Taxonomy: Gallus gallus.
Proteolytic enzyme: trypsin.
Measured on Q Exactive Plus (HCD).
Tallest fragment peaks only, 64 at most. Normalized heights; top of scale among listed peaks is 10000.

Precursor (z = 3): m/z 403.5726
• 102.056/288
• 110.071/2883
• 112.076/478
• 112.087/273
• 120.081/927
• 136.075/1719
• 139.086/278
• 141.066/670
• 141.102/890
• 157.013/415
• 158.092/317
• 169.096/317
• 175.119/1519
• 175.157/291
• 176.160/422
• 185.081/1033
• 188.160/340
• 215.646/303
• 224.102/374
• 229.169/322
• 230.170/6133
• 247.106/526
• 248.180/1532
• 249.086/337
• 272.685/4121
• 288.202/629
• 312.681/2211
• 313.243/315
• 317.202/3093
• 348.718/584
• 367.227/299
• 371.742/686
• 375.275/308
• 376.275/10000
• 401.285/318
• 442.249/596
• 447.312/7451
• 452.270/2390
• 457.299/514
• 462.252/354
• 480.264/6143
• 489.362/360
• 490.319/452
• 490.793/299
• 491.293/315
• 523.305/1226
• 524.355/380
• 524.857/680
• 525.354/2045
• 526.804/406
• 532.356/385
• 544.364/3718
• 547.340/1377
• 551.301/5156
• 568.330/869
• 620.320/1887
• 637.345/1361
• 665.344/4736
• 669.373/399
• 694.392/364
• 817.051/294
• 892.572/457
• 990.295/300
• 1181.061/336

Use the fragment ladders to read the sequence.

Neutral mass 1207.696 Da (precursor m/z 403.5726, 3+).

y ladder, starting at 19.018 for water plus a proton, read from the C-terminus:
y1 376.275: +357.257 = K(+229.16)
y2 447.312: +71.037 = A
y3 544.364: +97.052 = P
From the final y ion to the whole peptide (MH+): 664.34 = an unresolved gap

Series: b; read from: N-terminus; start: a proton (1.007):
b1 317.202: +316.195 = S with the terminal +229.16
b2 480.264: +163.062 = Y
b3 551.301: +71.037 = A
b4 665.344: +114.043 = N
Delta mass, final b ion to full peptide (MH+ minus water): 525.35 = an unresolved gap

Matched peptide: [+229.1629]-SYANPAK[+229.1629]. Calculated mass: 1207.697 Da.

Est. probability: 0.98
What each peak is: 376.275 = y1, 447.312 = y2, 544.364 = y3, 272.685 = y3(2+), 317.202 = b1, 480.264 = b2, 551.301 = b3, 665.344 = b4, 215.646 = y2-NH3(2+), 462.252 = b2-H2O, 452.270 = a2, 523.305 = a3, 637.345 = a4, 141.102 = int. PA-CO, 169.096 = int. PA, 136.075 = Imm-Y, 230.170 = intact tag